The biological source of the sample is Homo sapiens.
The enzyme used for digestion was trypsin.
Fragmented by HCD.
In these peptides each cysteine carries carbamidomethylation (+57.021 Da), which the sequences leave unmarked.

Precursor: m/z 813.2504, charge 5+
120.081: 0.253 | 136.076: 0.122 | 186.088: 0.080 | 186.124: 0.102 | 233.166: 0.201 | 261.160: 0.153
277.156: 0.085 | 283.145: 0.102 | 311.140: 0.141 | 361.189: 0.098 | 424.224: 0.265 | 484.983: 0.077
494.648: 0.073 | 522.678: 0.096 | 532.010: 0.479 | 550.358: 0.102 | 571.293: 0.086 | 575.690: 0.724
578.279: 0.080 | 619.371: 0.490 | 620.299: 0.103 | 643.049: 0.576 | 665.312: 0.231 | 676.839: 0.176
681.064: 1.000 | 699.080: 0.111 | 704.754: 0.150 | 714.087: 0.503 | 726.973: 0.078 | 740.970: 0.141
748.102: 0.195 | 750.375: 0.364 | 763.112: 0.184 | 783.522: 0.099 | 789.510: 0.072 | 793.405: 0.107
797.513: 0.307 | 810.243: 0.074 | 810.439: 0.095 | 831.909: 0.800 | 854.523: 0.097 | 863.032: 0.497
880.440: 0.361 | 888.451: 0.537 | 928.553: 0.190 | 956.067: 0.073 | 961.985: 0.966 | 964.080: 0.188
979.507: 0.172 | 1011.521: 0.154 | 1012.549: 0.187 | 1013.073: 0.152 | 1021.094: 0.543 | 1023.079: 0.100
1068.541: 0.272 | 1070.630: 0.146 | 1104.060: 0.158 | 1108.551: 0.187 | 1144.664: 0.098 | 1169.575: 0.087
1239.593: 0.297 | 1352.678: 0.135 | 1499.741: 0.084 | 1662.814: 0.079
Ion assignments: 120.081 [imm. F], 136.076 [imm. Y], 186.088 [internal AN], 233.166 [internal FI-CO], 261.160 [internal FI], 277.156 [internal IY], 283.145 [internal YF-CO], 311.140 [internal YF], 361.189 [internal NVF], 424.224 [internal FIY], 532.010 [b14^3], 571.293 [internal FIYF], 575.690 [b15^3], 578.279 [y5], 619.371 [b16^3], 620.299 [y11^2], 643.049 [b17^3], 665.312 [y6], 676.839 [y12^2], 681.064 [b18^3], 714.087 [b19^3], 740.970 [b13^2], 750.375 [y13^2], 763.112 [b20^3], 793.405 [y7], 797.513 [b14^2], 831.909 [y14^2], 854.523 [b15-NH3^2], 863.032 [b15^2], 880.440 [y8], 888.451 [y15^2], 928.553 [b16^2], 961.985 [y16^2], 964.080 [b17^2], 979.507 [y9], 1011.521 [y17^2], 1021.094 [b18^2], 1068.541 [y18^2], 1070.630 [b19^2], 1104.060 [y19^2], 1108.551 [y10], 1169.575 [y20^2], 1239.593 [y11], 1352.678 [y12], 1499.741 [y13], 1662.814 [y14]
Interpretation: MSVGRRRIKLLGILMMANVFIYFIMEVSKSSSQEK
Confidence: 0.90
PTMs: none
Elemental formula: C181H305N49O48S4
Monoisotopic mass: 4061.1814 Da
Precursor error: +8.4 ppm
Share of listed intensity explained: 87%
Bonds covered: 18 of 34
From protein: N-acetyllactosaminide beta-1,3-N-acetylglucosaminyltransferase 2 (B3GNT2, Q9NY97)
Species: Homo sapiens
Order not fixed by the main ion series: M1-I13, S31-K35